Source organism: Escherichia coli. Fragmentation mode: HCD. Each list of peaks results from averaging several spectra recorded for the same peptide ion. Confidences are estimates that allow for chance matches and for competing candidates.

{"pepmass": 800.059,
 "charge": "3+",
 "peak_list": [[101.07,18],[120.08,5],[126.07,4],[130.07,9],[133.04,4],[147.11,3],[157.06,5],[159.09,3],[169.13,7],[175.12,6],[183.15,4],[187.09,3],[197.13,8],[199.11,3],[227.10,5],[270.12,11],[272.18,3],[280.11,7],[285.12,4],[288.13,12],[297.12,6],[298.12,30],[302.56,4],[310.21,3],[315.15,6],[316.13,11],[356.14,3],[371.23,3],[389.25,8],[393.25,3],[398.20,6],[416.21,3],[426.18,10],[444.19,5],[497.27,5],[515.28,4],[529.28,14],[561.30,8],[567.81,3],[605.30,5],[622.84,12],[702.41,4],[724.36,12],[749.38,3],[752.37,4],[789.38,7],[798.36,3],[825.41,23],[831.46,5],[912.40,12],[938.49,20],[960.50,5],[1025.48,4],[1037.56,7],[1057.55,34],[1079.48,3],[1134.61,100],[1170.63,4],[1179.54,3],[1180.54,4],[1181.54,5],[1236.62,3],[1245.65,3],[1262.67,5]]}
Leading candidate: SGGTLVYATC[Carbamidomethyl]SMLPEENSLQIK
How sure: probable, 90%
Modifications: carbamidomethylation on C10 | Calculated monoisotopic mass: 2397.1556 Da | Explained intensity: 23%
Annotated peaks: 147.11 (y(1) +K); 702.41 (y(6)); 831.46 (y(7) +E); 960.50 (y(8) +E); 1057.55 (y(9) +P); 529.28 (y(9)++); 1170.63 (y(10) +L); 416.21 (b(5)); 515.28 (b(6) +V); 749.38 (b(8) +YA); 371.23 (y(3)-NH3); 285.12 (b(4)-H2O); 398.20 (b(5)-H2O); 497.27 (b(6)-H2O); 1079.48 (b(11)-H2O); 356.14 (PEE internal); 101.07 (imm Q); 133.04 (imm C(cam))